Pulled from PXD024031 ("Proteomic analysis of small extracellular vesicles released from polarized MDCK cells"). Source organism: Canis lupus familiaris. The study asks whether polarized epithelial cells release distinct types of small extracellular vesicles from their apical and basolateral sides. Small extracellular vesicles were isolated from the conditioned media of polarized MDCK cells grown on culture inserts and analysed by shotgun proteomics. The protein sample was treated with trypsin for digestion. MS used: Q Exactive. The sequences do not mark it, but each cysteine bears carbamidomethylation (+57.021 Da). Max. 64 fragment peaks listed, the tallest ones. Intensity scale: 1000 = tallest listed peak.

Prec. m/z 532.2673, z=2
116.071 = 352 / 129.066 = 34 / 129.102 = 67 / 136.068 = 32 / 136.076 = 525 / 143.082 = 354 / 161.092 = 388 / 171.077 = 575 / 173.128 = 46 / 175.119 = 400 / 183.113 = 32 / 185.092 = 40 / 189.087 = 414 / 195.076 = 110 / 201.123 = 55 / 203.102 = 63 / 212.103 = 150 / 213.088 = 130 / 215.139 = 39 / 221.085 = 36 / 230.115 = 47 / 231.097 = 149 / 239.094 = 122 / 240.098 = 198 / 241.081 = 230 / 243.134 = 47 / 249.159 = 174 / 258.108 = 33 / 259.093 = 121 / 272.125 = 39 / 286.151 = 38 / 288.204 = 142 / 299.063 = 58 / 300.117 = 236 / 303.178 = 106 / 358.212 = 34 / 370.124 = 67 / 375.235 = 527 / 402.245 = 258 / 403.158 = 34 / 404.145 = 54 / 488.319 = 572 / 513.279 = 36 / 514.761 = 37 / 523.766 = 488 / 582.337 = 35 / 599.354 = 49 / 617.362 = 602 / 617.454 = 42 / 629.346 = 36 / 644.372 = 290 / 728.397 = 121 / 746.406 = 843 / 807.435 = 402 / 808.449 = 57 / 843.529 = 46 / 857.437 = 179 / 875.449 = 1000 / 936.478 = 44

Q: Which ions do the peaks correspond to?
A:
y1 +R	175.119
y2 +I	288.204
y3 +S	375.235
y4 +L	488.319
y5 +E	617.362
y6 +E	746.406
y7 +E	875.449
b2 +ST	189.087
y3-17	358.212
y5-18	599.354
y6-18	728.397
y7-18	857.437
b2-18	171.077
b3-18	300.117
a2	161.092
internal LS-28	173.128
internal LS-18	183.113
internal LS	201.123
internal TE-28	203.102
internal TE-18	213.088
internal EL-28	215.139
internal TE	231.097
internal EE-18	241.081
internal EL	243.134
internal EE	259.093

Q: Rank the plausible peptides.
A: STEEELSIR, very high, 99%

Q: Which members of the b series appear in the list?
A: b2.

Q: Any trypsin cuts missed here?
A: None.